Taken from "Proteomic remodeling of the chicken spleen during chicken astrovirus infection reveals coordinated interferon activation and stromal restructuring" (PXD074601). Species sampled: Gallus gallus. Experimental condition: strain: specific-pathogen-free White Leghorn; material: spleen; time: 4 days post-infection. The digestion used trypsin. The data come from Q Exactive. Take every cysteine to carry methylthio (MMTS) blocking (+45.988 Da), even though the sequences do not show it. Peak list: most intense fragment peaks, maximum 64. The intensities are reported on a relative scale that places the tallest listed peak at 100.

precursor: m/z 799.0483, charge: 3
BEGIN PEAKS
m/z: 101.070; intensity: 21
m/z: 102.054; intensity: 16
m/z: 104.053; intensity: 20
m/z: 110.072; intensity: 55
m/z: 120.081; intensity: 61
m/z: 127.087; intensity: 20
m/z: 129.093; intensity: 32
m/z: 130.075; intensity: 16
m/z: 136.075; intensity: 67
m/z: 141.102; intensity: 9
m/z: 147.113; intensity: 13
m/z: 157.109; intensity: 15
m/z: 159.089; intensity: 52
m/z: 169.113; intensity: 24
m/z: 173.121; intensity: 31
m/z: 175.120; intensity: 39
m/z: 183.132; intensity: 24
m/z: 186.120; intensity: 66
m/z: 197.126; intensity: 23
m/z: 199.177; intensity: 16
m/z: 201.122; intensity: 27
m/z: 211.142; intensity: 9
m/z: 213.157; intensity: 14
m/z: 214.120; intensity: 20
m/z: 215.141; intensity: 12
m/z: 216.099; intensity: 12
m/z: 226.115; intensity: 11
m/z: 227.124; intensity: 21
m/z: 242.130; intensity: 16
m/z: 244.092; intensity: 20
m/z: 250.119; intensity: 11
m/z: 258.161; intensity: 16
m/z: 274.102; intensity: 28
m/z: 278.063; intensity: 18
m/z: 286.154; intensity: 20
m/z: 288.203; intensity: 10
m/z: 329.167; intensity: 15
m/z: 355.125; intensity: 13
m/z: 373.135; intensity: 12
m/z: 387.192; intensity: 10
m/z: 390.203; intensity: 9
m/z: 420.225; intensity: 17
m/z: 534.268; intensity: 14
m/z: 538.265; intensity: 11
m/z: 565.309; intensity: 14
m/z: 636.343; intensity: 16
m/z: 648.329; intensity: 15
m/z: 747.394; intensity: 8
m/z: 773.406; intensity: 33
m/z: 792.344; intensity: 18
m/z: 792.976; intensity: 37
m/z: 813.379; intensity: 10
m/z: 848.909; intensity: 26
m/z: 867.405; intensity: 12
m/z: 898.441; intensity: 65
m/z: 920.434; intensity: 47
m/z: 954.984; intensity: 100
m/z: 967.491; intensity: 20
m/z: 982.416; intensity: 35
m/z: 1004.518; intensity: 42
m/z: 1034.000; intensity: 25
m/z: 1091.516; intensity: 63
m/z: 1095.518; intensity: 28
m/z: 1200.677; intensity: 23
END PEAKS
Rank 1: NVDNLSQAMAELSNLHAYNLR, carrying a sodium ion in place of a proton (+21.982 Da) at an undetermined site - 40%
Precursor neutral mass: 2394.123 Da
Fragment assignments:
175.120 y1 +R
288.203 y2 +L
565.309 y4 +YN
636.343 y5 +A
773.406 y6 +H
920.434 y16^2+
1034.000 y18^2+ +NL
1091.516 y19^2+ +D
214.120 b2 +NV
157.109 y1-18
538.265 b5-18
186.120 a2
101.070 Imm-Q
104.053 Imm-M
110.072 Imm-H
136.075 Imm-Y